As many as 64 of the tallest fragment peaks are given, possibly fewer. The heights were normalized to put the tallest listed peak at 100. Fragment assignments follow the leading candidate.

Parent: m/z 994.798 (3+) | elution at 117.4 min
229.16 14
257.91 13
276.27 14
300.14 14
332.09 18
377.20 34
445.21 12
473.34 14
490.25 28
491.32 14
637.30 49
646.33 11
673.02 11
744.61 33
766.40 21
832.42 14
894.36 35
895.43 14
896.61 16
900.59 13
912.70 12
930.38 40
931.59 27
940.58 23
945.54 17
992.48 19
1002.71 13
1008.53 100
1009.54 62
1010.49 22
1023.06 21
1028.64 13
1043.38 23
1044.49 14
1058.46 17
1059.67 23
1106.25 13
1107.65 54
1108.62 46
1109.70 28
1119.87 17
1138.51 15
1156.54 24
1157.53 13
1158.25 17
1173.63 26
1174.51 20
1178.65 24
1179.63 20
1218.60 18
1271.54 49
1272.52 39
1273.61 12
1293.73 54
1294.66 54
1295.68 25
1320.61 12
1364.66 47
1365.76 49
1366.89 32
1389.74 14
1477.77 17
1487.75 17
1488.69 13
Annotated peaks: 276.27 = y2+ +TR, 377.20 = y3+ +T, 490.25 = y4+ +L, 637.30 = y5+ +F, 766.40 = y6+ +E, 894.36 = y7+ +Q, 1008.53 = y8+ +N, 1107.65 = y9+ +V, 1178.65 = y10+ +A, 1293.73 = y11+ +D, 1364.66 = y12+ +A, 1477.77 = y13+ +L, 930.38 = b9+, 1043.38 = b10+ +L, 1156.54 = b11+ +L, 1271.54 = b12+ +D, 646.33 = b7-H3PO4+, 832.42 = b9-H3PO4+, 945.54 = b10-H3PO4+, 1058.46 = b11-H3PO4+, 1138.51 = b11-H2O+, 1320.61 = b13-H3PO4+, 744.61 = b14-H2O++, 1294.66 = b24-H2O++, 1173.63 = b22++ or b12-H3PO4+, 895.43 = y7+ isotope, 1009.54 = y8+ isotope, 1044.49 = b10+ isotope, 1108.62 = y9+ isotope, 1157.53 = b11+ isotope, 1179.63 = y10+ isotope, 1272.52 = b12+ isotope, 1365.76 = y12+ isotope
Best candidate: T[Phospho]PSSYGAGELLDFSLADAVNQEFLTTR
Confidence in the match: medium, 75%
Other possibilities: TPS[Phospho]SYGAGELLDFSLADAVNQEFLTTR - very low, 15%; TPSS[Phospho]YGAGELLDFSLADAVNQEFLTTR - very low, 10%
The peaks do not settle the modification site.
Source protein: Desmin (DES, P17661); Taxon: Homo sapiens; Neutral mass: 2981.372 Da

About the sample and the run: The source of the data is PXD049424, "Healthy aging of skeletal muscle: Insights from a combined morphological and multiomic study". The analysed material came from Homo sapiens. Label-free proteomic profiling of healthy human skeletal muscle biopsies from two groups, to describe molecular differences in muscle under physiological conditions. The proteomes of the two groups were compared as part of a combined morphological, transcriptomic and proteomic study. Recorded for this sample: material: skeletal muscle biopsy; clinical group: healthy (no neuromuscular disorder); extract: whole tissue protein lysate, tryptic digest. The protease used was trypsin. The peptide ions were fragmented by HCD; the mass spectrometer was Orbitrap Fusion Lumos. Fragments were measured at unit resolution, so match them within 0.5 m/z.